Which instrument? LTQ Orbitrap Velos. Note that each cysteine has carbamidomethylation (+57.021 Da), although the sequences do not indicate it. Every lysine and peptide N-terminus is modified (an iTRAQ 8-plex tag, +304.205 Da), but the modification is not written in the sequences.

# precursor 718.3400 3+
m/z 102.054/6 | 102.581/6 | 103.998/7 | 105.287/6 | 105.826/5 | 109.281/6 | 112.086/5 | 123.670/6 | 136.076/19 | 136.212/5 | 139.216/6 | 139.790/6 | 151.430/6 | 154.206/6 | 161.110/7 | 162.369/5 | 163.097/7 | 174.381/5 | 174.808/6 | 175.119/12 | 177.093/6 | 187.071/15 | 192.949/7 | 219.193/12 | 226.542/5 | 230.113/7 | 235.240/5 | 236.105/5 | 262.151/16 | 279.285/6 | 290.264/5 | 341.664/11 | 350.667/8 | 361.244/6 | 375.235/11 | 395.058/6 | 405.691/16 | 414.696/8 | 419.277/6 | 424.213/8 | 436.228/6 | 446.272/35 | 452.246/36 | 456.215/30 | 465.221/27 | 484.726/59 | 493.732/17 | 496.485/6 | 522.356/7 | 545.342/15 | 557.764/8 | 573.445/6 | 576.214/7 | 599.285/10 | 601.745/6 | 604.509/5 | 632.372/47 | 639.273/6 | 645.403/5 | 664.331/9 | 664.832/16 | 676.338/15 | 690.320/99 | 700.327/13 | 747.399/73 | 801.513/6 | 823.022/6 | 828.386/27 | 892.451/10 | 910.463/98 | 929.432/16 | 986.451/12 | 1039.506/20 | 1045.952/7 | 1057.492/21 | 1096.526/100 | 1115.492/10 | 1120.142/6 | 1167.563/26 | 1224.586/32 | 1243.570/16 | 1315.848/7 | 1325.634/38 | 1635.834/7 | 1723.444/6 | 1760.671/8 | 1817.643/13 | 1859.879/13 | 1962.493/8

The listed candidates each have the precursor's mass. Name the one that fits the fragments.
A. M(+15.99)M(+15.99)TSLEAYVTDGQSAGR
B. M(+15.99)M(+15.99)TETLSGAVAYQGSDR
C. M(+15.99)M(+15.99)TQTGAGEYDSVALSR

Option C.

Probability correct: 99%
Assignments: {"y10": 1096.53, "y8": 910.46, "y7": 747.40, "y6": 632.37, "y13": 1325.63, "b1": 452.25, "y4": 446.27, "y12": 1224.59, "b4": 828.39, "y11": 1167.56, "b7": 1057.49, "y9": 1039.51, "Y immonium": 136.08, "b5": 929.43, "y2": 262.15, "b9": 1243.57, "y5": 545.34, "int GE": 187.07, "b3": 700.33, "b6": 986.45, "y1": 175.12, "y3": 375.24, "y8-H2O": 892.45, "b2": 599.29, "int TQ": 230.11, "E immonium": 102.05, "R-NH3 immonium": 112.09}